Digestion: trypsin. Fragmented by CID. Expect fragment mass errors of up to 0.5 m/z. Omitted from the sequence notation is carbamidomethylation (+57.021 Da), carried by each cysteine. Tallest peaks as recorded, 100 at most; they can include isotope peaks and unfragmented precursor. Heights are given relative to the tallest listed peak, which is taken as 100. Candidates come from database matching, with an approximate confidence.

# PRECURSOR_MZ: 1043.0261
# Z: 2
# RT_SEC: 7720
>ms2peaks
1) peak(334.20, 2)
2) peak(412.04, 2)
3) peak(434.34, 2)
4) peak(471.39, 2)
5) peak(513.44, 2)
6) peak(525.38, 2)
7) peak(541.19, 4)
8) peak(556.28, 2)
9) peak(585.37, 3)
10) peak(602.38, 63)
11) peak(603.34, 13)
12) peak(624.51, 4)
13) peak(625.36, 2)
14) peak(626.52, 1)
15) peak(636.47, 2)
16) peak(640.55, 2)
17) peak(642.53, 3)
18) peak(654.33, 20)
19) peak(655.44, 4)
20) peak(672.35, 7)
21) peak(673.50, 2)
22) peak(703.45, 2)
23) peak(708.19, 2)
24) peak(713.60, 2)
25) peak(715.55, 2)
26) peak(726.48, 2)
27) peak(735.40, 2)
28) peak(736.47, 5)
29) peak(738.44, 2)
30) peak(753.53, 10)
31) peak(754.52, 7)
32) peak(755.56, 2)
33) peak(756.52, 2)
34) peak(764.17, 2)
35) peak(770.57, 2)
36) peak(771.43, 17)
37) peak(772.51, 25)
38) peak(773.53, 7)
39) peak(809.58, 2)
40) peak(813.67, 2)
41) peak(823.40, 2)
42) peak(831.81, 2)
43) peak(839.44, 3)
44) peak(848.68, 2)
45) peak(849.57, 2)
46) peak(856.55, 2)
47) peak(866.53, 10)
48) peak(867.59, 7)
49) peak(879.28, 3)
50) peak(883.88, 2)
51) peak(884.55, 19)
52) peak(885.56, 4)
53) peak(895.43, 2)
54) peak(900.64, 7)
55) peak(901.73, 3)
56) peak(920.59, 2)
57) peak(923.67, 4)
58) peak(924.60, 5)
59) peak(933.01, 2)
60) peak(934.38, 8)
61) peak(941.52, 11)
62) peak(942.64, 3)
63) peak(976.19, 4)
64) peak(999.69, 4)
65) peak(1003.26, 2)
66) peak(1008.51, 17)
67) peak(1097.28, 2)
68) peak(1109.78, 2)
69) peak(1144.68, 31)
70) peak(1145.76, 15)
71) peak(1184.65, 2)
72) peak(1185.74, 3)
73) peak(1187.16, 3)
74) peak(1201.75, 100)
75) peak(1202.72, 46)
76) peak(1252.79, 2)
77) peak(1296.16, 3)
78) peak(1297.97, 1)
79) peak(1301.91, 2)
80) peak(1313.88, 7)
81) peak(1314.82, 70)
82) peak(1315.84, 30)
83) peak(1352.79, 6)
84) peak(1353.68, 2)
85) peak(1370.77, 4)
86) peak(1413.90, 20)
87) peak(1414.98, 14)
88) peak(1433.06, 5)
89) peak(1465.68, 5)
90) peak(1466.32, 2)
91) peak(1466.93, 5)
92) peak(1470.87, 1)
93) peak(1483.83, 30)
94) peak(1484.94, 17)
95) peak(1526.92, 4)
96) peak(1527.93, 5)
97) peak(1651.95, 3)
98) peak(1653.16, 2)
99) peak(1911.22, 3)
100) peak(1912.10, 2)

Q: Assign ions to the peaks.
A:
y3 +CVR 434.34
y5 +PA 602.38
y6 +L 715.55
y7 +G 772.51
y8 +Q 900.64
y10 +PF 1144.68
y11 +G 1201.75
y12 +L 1314.82
y13 +V 1413.90
y14 +L 1526.92
b6 672.35
b7 +V 771.43
b8 +L 884.55
b9 +G 941.52
b11 +PF 1185.74
b13 +QG 1370.77
b14 +L 1483.83
b16 +PA 1651.95
y5-NH3 585.37
b5-H2O 541.19
b6-H2O 654.33
b7-H2O 753.53
b8-H2O 866.53
b9-H2O 923.67
b9-NH3 924.60
b13-H2O 1352.79
y5 isotope 603.34
b6 isotope 673.50
y7 isotope 773.53
b8 isotope 885.56
y8 isotope 901.73
b9 isotope 942.64
y10 isotope 1145.76
y11 isotope 1202.72
y12 isotope 1315.84
y13 isotope 1414.98
b14 isotope 1484.94

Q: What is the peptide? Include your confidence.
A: EEDGQLVLGPFQGLPACVR 99%

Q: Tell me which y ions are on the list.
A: y3, y5, y6, y7, y8, y10, y11, y12, y13 and y14.

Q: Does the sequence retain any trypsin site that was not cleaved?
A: No.